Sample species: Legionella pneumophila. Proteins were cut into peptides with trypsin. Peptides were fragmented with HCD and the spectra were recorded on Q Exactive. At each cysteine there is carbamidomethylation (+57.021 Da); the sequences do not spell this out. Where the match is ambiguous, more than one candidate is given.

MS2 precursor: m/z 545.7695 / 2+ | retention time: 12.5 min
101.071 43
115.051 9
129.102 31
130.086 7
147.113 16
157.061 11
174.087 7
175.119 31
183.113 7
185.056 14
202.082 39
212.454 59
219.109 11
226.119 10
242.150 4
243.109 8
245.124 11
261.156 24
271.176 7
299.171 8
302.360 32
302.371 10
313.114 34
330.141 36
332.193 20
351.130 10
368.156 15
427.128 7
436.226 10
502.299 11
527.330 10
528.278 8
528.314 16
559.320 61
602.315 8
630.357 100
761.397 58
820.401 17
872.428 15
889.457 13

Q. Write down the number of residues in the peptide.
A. The peptide has 11 residues.

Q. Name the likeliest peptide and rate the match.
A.
1. SNQMAGGLANK	99%

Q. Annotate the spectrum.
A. y7 630.357; y6 559.320; y8 761.397; Q immonium 101.071; b2 202.082; b3 330.141; b3-NH3 313.114; y1-H2O 129.102; y2 261.156; y3 332.193; y1 147.113; y9-NH3 872.428; b2-NH3 185.056; y9 889.457; y5 502.299; int(GG) 115.051; int(NQ) 243.109; int(LAN) 299.171; y1-NH3 130.086; a2 174.087; int(GLA) 242.150

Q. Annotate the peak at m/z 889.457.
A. m/z 889.457: y9, the last 9 residues (QMAGGLANK), charge 1+.

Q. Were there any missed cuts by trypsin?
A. No site was missed.

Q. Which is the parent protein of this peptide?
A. ABC transporter ATP-binding protein (JBJ86_02285, A0AAN5T0K1), residues 129 to 139; it is shared, with other genes numbering 5.

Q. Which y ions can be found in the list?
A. y1, y2, y3, y5, y6, y7, y8 and y9.